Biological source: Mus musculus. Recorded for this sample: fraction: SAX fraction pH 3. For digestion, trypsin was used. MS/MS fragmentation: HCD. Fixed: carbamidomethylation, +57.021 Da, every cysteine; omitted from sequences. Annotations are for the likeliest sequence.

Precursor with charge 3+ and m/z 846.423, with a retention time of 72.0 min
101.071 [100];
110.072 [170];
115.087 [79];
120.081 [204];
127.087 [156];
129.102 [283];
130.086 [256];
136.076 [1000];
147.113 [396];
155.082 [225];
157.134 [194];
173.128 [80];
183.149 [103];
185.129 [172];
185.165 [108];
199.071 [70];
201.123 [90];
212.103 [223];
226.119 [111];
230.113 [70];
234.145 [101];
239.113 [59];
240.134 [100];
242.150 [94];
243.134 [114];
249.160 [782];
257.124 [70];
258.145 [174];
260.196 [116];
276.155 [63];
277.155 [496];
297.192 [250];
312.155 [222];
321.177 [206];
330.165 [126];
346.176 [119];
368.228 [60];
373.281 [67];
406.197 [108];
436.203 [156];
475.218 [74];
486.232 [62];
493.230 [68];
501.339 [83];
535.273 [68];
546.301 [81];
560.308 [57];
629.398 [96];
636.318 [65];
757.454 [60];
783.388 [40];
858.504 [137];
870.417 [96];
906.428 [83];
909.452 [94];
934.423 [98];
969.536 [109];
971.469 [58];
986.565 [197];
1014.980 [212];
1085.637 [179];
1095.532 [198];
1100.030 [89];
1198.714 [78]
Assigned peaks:
101.07: imm(Q)
120.08: imm(F)
129.10: y1-H2O
130.09: y1-NH3
147.11: y1
157.13: a2
185.13: b2
212.10: internal GPG
226.12: internal AGP
234.15: y2
240.13: internal GLS-H2O
242.15: b3
258.15: internal GLS
321.18: y3
436.20: y4
535.27: y5
636.32: y6
783.39: y7
870.42: y8
971.47: y17++
1014.98: y18++
1095.53: y10
1100.03: y20++
ID: IAGPGLSSCVRACIPQSFTVDSSK
Estimated confidence: confident
Other possibilities: nothing close
Modifications: only the fixed ones | Formula: C107H177N31O36S2 | Monoisotopic mass: 2536.2414 Da | Share of listed intensity explained: 36% | Backbone bonds with an ion: 14 of 23 | Protein match: Filamin-B (Flnb, Q80X90) | Protein positions: 1426-1449 | Protein's organism: Mus musculus | Order not fixed by the main ion series: I1-A2, G5-L6, S8-I14, P15-Q16
Looks chimeric with: YLESLVQTQQQLIK/2 at m/z 845.97, with y2 260.20, b2 277.16, y3 373.28, b3 406.20, b4 493.23, y4 501.34, y5 629.40, y6 757.45, y7 858.50, y8 986.57, y9 1085.64, y10 1198.71